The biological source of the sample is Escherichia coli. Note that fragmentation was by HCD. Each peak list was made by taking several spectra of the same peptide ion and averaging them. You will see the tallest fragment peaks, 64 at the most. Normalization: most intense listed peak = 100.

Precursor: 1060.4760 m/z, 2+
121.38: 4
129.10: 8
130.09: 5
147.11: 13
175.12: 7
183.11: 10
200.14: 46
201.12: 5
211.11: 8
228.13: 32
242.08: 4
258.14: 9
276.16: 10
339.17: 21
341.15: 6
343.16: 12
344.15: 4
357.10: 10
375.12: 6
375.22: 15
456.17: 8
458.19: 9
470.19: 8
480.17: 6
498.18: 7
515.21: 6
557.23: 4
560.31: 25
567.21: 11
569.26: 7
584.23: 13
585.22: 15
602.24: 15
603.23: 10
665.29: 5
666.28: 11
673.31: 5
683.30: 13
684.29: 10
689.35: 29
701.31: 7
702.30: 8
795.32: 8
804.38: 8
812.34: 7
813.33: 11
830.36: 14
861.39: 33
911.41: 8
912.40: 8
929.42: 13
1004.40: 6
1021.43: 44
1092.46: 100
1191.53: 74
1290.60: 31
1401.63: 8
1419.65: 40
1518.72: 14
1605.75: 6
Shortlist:
1. NLDDGSVEVVAC(+57.02)GDEGQVEK: 99%
PTMs: carbamidomethylation on C12
Bonds covered: 17 of 19
Order taken from the database: N1-L2, G16-Q17
Peak identities: 129.10 y1-H2O+, 130.09 y1-NH3+, 147.11 y1+, 200.14 a2+, 211.11 b2-NH3+, 228.13 b2+, 258.14 y2-H2O+, 276.16 y2+, 343.16 b3+, 344.15 internal-LDD, 375.12 internal-DDGS, 375.22 y3+, 458.19 b4+, 498.18 b5-NH3+, 515.21 b5+, 560.31 y5+, 584.23 b6-H2O+, 585.22 b6-NH3+, 602.24 b6+, 673.31 a7+, 683.30 b7-H2O+, 684.29 b7-NH3+, 689.35 y6+, 701.31 b7+, 804.38 y7+, 812.34 b8-H2O+, 813.33 b8-NH3+, 830.36 b8+, 861.39 y8+, 911.41 b9-H2O+, 912.40 b9-NH3+, 929.42 b9+, 1004.40 y9-NH3+, 1021.43 y9+, 1092.46 y10+, 1191.53 y11+, 1290.60 y12+, 1401.63 y13-H2O+, 1419.65 y13+, 1518.72 y14+, 1605.75 y15+